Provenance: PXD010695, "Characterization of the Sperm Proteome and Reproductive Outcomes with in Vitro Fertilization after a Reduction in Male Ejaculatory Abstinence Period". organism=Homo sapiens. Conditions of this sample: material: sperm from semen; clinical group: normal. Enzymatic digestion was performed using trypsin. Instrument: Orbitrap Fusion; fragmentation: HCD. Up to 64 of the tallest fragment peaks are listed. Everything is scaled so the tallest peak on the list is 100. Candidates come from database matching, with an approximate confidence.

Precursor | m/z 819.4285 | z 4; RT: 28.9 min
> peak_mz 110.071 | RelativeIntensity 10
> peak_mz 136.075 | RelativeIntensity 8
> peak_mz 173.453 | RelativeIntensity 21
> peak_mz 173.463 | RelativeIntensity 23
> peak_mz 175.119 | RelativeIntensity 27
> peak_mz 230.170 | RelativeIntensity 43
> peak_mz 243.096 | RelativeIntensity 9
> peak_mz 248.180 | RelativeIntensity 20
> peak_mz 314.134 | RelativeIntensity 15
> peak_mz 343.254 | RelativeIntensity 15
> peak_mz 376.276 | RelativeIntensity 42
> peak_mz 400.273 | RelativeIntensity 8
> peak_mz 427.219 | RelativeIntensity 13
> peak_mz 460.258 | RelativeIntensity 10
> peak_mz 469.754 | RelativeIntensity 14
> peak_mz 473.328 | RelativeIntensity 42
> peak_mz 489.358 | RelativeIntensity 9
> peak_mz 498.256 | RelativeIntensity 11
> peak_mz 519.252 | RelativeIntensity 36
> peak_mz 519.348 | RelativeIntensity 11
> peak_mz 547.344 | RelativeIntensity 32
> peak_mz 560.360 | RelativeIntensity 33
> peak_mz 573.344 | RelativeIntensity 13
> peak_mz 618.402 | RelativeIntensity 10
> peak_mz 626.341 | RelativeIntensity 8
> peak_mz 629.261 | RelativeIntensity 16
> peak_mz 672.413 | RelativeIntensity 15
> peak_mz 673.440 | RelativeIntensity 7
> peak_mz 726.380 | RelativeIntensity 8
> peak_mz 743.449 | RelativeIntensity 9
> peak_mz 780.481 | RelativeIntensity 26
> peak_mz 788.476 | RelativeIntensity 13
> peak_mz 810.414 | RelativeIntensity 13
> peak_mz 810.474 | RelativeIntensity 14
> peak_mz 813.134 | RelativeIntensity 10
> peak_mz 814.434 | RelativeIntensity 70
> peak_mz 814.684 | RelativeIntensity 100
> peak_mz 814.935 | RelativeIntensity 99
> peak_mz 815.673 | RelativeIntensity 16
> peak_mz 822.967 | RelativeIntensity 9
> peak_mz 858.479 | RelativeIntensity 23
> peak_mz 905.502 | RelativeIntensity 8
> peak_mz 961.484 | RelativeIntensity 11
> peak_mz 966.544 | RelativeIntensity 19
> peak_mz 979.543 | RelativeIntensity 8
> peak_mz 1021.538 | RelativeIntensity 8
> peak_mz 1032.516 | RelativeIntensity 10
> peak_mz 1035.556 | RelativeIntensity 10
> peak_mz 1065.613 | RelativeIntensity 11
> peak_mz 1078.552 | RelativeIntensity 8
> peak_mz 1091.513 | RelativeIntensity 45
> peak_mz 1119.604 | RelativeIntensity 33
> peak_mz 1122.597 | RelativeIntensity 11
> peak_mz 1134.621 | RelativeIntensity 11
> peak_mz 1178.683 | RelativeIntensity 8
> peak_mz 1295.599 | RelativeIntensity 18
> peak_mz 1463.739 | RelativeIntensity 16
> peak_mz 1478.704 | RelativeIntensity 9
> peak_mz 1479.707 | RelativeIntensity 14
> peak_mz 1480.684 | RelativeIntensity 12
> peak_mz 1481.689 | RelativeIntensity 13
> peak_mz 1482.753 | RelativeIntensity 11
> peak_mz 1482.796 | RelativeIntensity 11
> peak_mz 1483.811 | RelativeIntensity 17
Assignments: intact tag at 230.170, y1 at 376.276, y2 at 473.328, y3 at 560.360, y4 at 673.440, y5 at 788.476, b6 at 961.484, b7 at 1032.516
Call: [+42.0106]-TAEEMK[+229.1629]ATESGAQSAPLPMEGVDISPK[+229.1629]
Estimated probability: 0.90
Mods: acetylation on the N-terminus, a TMT 6/10/11-plex tag on K6 and a TMT 6/10/11-plex tag on K27
Chemical formula: C134[13C]8H234N32[15N]2O49S2
Calculated mass: 3273.6514 Da
Precursor error: +10.2 ppm
Intensity explained: 16%
Protein's organism: Homo sapiens
Observed mass: 3273.685 Da
Order not fixed by the main ion series: T1-K6, T8-V22
Further peaks fit a co-eluting peptide: [+229.1629]-TELVADYLQK[+229.1629], charge 2, m/z 819.48; its peaks: b2 at 460.258, b3 at 573.344, b4 at 672.413, b5 at 743.449, y4 at 780.481, b6 at 858.479, y6 at 966.544, b7 at 1021.538, y7 at 1065.613, b8 at 1134.621